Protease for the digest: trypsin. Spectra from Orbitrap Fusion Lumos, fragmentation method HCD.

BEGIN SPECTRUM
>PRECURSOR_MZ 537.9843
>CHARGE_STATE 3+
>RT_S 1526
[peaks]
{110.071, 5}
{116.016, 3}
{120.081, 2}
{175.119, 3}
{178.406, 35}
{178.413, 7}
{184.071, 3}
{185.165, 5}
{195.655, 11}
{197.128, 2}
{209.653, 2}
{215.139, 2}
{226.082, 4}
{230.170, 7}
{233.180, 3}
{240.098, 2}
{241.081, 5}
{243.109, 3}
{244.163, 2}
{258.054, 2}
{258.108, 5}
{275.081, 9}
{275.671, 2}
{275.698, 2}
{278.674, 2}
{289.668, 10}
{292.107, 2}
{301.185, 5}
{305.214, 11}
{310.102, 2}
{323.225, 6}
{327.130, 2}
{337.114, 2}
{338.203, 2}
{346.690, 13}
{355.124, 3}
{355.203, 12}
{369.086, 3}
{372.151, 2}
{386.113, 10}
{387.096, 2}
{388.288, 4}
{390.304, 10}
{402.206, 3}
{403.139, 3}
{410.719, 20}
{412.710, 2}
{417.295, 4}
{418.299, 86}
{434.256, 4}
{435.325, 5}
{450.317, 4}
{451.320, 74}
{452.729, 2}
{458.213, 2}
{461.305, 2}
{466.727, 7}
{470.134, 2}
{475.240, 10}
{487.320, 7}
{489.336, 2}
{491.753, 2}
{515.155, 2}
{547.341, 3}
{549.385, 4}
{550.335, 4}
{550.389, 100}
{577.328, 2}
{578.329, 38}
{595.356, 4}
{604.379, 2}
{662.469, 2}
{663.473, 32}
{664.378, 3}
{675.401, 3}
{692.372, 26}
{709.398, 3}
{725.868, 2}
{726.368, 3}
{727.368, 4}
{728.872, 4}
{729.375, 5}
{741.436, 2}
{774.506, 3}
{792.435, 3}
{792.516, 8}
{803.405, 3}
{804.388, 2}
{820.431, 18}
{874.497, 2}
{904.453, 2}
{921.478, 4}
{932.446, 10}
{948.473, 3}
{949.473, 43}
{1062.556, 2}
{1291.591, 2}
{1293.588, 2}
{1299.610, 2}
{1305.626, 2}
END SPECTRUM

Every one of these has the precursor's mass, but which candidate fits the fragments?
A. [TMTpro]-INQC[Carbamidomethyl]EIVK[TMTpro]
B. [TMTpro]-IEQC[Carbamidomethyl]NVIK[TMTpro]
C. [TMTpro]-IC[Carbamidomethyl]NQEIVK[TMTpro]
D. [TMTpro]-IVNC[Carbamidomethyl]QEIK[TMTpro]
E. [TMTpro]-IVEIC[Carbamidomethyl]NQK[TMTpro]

Candidate C.

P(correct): 0.99
Fragment annotation: 240.10 internal QE-H2O, 243.11 internal NQ, 258.11 internal QE, 275.08 internal C[Carbamidomethyl]N, 275.70 y2++, 305.21 whole tag, 372.15 internal NQE, 390.30 a1+, 403.14 internal C[Carbamidomethyl]NQ, 418.30 b1+, 451.32 y1+, 550.34 a2+, 550.39 y2+, 578.33 b2+, 663.47 y3+, 664.38 a3+, 692.37 b3+, 774.51 y4-H2O+, 792.44 a4+, 792.52 y4+, 803.41 b4-NH3+, 820.43 b4+, 921.48 a5+, 932.45 b5-NH3+, 949.47 b5+, 1062.56 b6+